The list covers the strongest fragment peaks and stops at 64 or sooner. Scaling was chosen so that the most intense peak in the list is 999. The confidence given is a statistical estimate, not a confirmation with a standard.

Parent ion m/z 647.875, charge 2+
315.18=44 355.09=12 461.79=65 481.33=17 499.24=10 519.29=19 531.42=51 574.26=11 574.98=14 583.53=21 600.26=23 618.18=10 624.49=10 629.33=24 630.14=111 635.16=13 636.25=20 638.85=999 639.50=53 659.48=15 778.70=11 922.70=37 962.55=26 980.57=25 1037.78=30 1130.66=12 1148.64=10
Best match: EQDGSLK[+6.0201]PLPAK[+6.0201] (high)
PTMs: a heavy SILAC label on K7 and a heavy SILAC label on K12
Elemental formula: C44[13C]12H95N15O19
Calculated monoisotopic mass: 1293.7331 Da
Intensity explained: 78%
Bonds covered: 5 of 11
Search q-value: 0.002
Taxon: Saccharomyces cerevisiae
Observed mass: 1293.735 Da
Order not shown by the fragments: G4-L6, P8-K12
Peak assignments: {"461.79": "y_9(2+)", "531.42": "y_5", "583.53": "y_11(2+)", "630.14": "b_6", "638.85": "parent-H2O(2+)", "922.70": "y_9", "1037.78": "y_10"}

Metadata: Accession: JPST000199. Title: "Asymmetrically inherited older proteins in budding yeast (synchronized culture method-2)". The sample was obtained from Saccharomyces cerevisiae. Sample details: run type: fraction series; material: daughter cells; time: one synchronized cell cycle from virgin G1 cells; fraction: 11. Digest: trypsin. Mass spectrometer: LTQ Orbitrap. The fragment scans are low resolution (about ±0.5 m/z).